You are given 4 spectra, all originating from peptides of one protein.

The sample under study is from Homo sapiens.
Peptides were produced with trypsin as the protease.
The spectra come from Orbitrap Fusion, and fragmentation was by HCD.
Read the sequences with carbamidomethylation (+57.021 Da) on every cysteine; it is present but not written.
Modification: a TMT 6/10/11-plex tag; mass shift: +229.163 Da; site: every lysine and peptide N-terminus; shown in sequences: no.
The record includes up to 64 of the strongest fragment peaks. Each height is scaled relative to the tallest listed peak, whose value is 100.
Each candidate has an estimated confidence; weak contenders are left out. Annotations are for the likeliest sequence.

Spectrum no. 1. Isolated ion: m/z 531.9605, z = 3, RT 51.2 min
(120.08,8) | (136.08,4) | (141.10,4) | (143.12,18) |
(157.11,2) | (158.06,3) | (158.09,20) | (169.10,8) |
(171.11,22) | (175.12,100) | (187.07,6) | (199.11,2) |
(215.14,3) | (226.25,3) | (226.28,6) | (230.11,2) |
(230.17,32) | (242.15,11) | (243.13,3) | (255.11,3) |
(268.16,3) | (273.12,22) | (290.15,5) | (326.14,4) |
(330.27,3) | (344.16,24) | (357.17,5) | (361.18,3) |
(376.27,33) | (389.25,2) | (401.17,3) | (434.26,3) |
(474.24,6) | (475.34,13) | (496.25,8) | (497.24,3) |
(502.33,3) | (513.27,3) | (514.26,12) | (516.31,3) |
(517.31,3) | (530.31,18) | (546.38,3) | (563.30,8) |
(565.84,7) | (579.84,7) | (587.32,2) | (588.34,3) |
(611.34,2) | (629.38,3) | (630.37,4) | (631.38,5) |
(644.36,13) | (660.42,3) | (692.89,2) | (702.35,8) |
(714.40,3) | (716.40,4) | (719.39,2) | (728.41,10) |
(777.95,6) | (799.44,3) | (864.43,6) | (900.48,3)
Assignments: y1 +R (175.12) | y3 +IT (389.25) | y4 +I (502.33) | y5 +E (631.38) | b2 +FG (434.26) | b3 +E (563.30) | b6 +VSD (864.43) | y1-H2O (157.11) | y1-NH3 (158.09) | b4-H2O (644.36) | Imm-F (120.08) | tag ion (230.17)
Hits:
  FGEVSDVEIITR | 0.99

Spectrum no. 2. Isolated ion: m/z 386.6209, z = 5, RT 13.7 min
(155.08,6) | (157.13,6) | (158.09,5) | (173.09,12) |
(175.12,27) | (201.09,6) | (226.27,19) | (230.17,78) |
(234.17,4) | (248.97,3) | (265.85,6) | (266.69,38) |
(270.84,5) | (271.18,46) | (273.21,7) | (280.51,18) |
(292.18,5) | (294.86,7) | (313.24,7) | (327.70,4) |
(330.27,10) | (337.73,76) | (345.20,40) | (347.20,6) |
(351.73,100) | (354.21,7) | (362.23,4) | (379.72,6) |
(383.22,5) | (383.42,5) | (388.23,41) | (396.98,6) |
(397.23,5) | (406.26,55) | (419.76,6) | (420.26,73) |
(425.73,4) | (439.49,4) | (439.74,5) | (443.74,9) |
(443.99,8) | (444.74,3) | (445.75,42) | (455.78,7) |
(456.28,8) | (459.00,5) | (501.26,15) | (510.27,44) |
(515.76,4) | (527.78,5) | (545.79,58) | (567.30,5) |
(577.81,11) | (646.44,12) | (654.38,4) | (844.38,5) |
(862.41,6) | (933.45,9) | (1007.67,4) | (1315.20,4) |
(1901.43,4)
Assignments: y1 +R (175.12) | y2(2+) +K (266.69) | y4(2+) +NE (388.23) | y5(2+) +D (445.75) | y6(2+) +E (510.27) | y7(2+) +A (545.79) | b1 +D (345.20) | b2(2+) +K (351.73) | b3(2+) +H (420.26) | b3(3+) (280.51) | b4(2+) +A (455.78) | b5(3+) +E (347.20) | b6(2+) +D (577.81) | y1-NH3 (158.09) | y4-NH3(2+) (379.72) | y6-H2O(2+) (501.26) | precursor-NH3(5+) (383.22) | int(AE-CO) (173.09) | int(AE) (201.09) | tag ion (230.17) | precursor-NH3(5+)+i (383.42)
Hits:
  DKHAEDNEKR | 0.99

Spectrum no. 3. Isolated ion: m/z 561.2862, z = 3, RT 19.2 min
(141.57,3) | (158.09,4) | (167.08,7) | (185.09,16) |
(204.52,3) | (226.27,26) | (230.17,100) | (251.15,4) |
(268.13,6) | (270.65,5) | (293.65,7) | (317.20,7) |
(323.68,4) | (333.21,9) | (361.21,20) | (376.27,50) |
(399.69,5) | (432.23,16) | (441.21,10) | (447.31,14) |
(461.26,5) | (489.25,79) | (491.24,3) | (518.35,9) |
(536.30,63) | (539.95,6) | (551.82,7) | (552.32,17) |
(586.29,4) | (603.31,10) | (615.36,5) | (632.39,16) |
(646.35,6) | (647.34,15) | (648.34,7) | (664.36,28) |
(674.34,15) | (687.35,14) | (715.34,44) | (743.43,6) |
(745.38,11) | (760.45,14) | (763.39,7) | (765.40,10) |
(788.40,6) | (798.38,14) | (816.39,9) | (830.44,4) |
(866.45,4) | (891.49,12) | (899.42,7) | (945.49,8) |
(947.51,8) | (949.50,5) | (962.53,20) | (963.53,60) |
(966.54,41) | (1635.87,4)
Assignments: y1 +K (376.27) | y2 +C (536.30) | y3 +Q (664.36) | y4 +T (765.40) | y5 +T (866.45) | b1 +S (317.20) | b2 +D (432.23) | b3 +G (489.25) | b5 +PE (715.34) | b6 +T (816.39) | y3-H2O (646.35) | y3-NH3 (647.34) | y6-H2O (949.50) | b6-H2O (798.38) | a6 (788.40) | tag ion (230.17)
Hits:
  SDGPETTTQCK | 0.99

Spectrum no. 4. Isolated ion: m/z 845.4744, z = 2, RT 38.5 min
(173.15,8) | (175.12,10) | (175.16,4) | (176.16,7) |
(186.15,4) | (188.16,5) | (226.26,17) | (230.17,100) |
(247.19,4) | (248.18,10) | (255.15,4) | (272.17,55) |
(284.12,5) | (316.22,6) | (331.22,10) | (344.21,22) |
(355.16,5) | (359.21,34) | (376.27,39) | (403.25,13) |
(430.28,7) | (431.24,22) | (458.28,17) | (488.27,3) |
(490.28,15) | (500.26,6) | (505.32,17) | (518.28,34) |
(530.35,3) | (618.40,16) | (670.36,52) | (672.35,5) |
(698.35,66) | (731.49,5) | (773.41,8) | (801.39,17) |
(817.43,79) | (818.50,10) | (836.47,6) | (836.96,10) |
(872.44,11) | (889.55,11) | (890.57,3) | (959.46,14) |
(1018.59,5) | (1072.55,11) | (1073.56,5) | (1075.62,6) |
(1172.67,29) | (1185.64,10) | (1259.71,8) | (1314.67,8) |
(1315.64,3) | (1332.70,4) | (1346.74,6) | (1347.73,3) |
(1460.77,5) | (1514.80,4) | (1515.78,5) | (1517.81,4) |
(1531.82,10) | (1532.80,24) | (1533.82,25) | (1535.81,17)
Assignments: y1 +K (376.27) | y2 +E (505.32) | y3 +L (618.40) | y4 +L (731.49) | y6 +AS (889.55) | y7 +E (1018.59) | y8 +G (1075.62) | y9 +P (1172.67) | y10 +S (1259.71) | y11 +S (1346.74) | b1 +N (344.21) | b2 +S (431.24) | b3 +S (518.28) | b5 +PG (672.35) | b6 +E (801.39) | b7 +A (872.44) | b8 +S (959.46) | b9 +L (1072.55) | b10 +L (1185.64) | b11 +E (1314.67) | b3-H2O (500.26) | a1 (316.22) | a2 (403.25) | a3 (490.28) | precursor-H2O(2+) (836.47) | precursor-NH3(2+) (836.96) | int(PGE) (284.12) | int(PGEA) (355.16) | tag ion (230.17)
Hits:
  NSSPGEASLLEK | 0.99

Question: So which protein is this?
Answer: Nucleolar protein 8 (NOL8, Q76FK4).

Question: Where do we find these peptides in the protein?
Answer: FGEVSDVEIITR (31-42), SDGPETTTQCK (508-518), DKHAEDNEKR (752-761), NSSPGEASLLEK (1097-1108).

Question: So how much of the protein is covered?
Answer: 45 of the 1167 residues, or 4%.